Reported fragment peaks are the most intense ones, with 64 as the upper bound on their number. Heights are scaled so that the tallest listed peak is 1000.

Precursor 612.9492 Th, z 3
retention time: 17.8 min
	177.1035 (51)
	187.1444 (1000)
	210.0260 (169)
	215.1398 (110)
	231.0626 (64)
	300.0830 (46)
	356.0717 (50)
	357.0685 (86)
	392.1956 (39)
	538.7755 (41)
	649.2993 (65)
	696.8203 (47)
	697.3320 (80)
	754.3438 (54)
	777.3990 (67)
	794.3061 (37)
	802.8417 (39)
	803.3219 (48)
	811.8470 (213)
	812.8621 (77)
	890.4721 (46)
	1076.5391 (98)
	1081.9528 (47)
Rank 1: TLDDSNDGELKEQNMK
Posterior probability: 0.99
Elemental formula: C73H121N21O32S
Intensity explained: 73%
Precursor neutral mass: 1835.826 Da
Order not shown by the fragments: T1-L2, S5-D7, G8-E9, E12-Q13, N14-K16
Explained peaks: a2 187.1444 | b2 215.1398 | internal DD 231.0626 | y3 392.1956 | y9++ 538.7755 | y5 649.2993 | y12++ 696.8203 | y13++ 754.3438 | y6 777.3990 | y14-H2O++ 802.8417 | y14++ 811.8470 | y7 890.4721 | y9 1076.5391

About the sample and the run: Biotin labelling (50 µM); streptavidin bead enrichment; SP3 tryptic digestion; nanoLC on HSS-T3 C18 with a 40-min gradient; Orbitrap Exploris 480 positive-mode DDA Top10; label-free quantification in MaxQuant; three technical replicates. Sample conditions: organism: Plasmodium falciparum; strain: NF54; extract: streptavidin pull-down of biotinylated proteins; method: nanoLC-MS/MS Orbitrap Exploris 480 DDA positive mode. Protein cleavage by trypsin. Peptide fragmentation: HCD.